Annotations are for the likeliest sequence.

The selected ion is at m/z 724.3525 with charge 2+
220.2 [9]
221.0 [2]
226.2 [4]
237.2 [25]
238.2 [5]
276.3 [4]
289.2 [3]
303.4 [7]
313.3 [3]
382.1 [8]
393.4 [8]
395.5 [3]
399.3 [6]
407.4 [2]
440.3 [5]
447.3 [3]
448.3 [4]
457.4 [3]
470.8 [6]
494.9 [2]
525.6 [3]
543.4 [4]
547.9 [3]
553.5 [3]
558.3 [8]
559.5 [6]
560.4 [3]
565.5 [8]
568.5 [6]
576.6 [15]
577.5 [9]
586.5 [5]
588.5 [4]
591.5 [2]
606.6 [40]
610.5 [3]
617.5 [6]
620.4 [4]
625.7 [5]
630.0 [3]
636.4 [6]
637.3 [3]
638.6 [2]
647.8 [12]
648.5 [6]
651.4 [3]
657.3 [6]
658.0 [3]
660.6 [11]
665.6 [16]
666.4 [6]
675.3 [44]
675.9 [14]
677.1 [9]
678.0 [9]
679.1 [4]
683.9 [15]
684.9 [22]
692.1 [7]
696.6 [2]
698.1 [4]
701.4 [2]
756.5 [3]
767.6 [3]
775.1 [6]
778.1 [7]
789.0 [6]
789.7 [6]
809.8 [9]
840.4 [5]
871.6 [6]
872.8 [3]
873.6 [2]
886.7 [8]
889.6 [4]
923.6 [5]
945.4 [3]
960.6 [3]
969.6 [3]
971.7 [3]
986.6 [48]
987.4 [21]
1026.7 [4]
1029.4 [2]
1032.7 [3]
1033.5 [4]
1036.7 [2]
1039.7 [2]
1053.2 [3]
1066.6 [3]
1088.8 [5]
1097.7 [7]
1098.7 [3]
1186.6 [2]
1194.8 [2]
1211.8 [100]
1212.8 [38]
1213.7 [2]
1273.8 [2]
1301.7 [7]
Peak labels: y_10 = 1211.8, y_8 = 986.6, y_11^2+ = 675.3, y_10^2+ = 606.6, y_10 13C = 1212.8, b_2 = 237.2, y_4 = 576.6, b_6 = 660.6, y_9-NH3 = 1097.7, b_11 = 1301.7, y_7-H2O = 871.6, y_7 = 889.6, y_3 = 448.3, y_9-NH3 13C = 1098.7, y_8-NH3 = 969.6, b_10 = 1186.6
Call: VHPQPTPDQWDK
How sure: 99%
Modifications: none | Precursor mass error: +0.9 ppm | Share of listed intensity explained: 45% | Protein: RNB domain-containing ribonuclease (FQA18_14845, A0A558G808) | Species: Haloferax volcanii | Precursor neutral mass: 1446.690 Da

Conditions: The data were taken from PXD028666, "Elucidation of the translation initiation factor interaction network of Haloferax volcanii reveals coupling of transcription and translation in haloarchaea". Sample from Haloferax volcanii. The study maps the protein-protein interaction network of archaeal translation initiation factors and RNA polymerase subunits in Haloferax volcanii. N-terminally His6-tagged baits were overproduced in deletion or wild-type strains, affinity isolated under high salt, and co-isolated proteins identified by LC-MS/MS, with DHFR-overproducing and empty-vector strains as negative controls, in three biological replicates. Sample details: material: cytoplasmic extract, nickel affinity eluate; extract: His6-tag co-affinity isolation, tryptic digest. Digested with trypsin. Spectra were recorded on LTQ Orbitrap Velos using CID fragmentation. MS2 resolution: low (0.5 m/z tolerance).